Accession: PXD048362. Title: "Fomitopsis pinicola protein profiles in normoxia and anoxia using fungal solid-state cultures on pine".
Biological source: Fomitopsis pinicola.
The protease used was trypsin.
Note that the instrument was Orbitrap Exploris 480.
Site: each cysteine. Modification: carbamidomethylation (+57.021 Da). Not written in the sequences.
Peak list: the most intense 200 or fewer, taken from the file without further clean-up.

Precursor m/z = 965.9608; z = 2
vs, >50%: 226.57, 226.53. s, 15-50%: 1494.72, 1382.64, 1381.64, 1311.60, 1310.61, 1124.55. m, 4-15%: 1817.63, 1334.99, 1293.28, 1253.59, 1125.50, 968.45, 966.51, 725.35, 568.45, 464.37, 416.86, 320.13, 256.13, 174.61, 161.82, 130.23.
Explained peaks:
725.35,y6
968.45,y8 +QD
1124.55,y10 +GV
1253.59,y11 +E
1310.61,y12 +G
1381.64,y13 +A
1494.72,y14 +L
320.13,b3-H2O
1311.60,y12 isotope
1382.64,y13 isotope
Possible sequences: {"YSSVLAGEGVQDTYSAQR": "strong, 90%"}
Mods: none; Monoisotopic mass: 1929.9068 Da; Mass error: +0.1 ppm; Share of listed intensity explained: 40%; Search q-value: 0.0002; Source protein: NAD-binding protein (FOMPIDRAFT_46859, S8DXV1); Location: 283-300; Order taken from the database: Y1-V4, G9-V10, Q11-D12, T13-R18